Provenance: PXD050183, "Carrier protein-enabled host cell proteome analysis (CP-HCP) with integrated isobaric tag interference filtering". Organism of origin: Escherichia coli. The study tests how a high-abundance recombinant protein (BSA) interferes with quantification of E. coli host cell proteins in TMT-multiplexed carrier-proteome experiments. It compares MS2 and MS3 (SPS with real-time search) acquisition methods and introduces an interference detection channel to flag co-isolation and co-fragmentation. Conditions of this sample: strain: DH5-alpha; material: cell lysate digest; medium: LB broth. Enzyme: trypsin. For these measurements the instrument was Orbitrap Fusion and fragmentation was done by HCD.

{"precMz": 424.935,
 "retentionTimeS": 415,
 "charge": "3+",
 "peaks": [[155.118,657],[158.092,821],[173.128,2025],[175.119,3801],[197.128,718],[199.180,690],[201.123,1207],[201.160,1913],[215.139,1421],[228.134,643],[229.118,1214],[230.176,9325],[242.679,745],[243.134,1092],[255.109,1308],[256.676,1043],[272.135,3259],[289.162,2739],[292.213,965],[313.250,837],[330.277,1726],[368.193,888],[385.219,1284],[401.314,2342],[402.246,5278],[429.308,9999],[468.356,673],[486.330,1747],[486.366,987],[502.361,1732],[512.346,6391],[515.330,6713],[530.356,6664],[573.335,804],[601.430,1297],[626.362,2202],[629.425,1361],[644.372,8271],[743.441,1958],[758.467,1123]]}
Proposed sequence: K(tmt)ATVELLNR
Confidence: secure
PTMs: a TMT 6/10/11-plex tag on K1 | Molecular formula: C53[13C]4H102N15[15N]O16 | Cleavages seen: 6 of 8 | Protein match: DNA protection during starvation protein (dps, P0ABT3) | Position in protein: 27-35 | Organism: Escherichia coli | Stretches of unproven order: K1-T3
Peak identities: 644.372 (y5); 515.330 (y4); 402.246 (y3); 175.119 (y1); 272.135 (y2-17); 289.162 (y2); 626.362 (y5-18); 173.128 (int(TV-28)); 743.441 (y6); 215.139 (int(EL-28)); 629.425 (b4); 385.219 (y3-17); 229.118 (int(VE)); 201.123 (int(TV)); 758.467 (b5); 243.134 (int(EL)); 256.676 (b3-18^2+); 158.092 (y1-17); 228.134 (int(LN))